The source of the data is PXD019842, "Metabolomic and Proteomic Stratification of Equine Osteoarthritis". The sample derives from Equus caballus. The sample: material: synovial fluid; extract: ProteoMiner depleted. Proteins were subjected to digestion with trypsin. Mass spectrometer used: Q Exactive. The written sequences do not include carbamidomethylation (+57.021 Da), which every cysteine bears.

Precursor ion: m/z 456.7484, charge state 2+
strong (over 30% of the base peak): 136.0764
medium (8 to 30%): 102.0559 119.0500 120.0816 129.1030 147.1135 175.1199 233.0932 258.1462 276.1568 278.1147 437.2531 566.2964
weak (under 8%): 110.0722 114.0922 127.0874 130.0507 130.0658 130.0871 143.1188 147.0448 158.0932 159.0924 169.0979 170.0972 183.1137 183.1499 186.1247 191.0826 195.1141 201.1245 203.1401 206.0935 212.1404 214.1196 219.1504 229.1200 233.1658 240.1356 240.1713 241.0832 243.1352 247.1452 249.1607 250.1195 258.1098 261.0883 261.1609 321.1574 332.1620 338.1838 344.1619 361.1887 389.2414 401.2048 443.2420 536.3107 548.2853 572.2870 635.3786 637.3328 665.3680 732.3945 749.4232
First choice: YNVFLEK
How sure: 99%
Close rivals: none
Modifications: none
Theoretical neutral mass: 911.4753 Da
Error: +7.6 ppm
Cleavages seen: 6 of 6
Source protein: Alpha-2-macroglobulin (A2M, F6QAD8)
Position in protein: 1325-1331
Measured neutral mass: 911.482 Da
Peak assignments: [(147.1135, "y1"), (276.1568, "y2"), (389.2414, "y3"), (536.3107, "y4"), (635.3786, "y5"), (749.4232, "y6"), (278.1147, "b2"), (637.3328, "b5"), (129.1030, "y1-H2O"), (130.0871, "y1-NH3"), (258.1462, "y2-H2O"), (732.3945, "y6-NH3"), (261.0883, "b2-NH3"), (250.1195, "a2"), (186.1247, "int NV-CO"), (214.1196, "int NV"), (219.1504, "int VF-CO"), (233.1658, "int FL-CO"), (243.1352, "int LE"), (247.1452, "int VF"), (261.1609, "int FL"), (361.1887, "int NVF"), (102.0559, "imm E"), (120.0816, "imm F"), (136.0764, "imm Y")]
Apparently also in the isolation window: KWQEEVEVYR (3+, m/z 455.90): y1 175.1199, y2 338.1838, y3 437.2531, b3 443.2420, y4 566.2964, b4 572.2870, y5 665.3680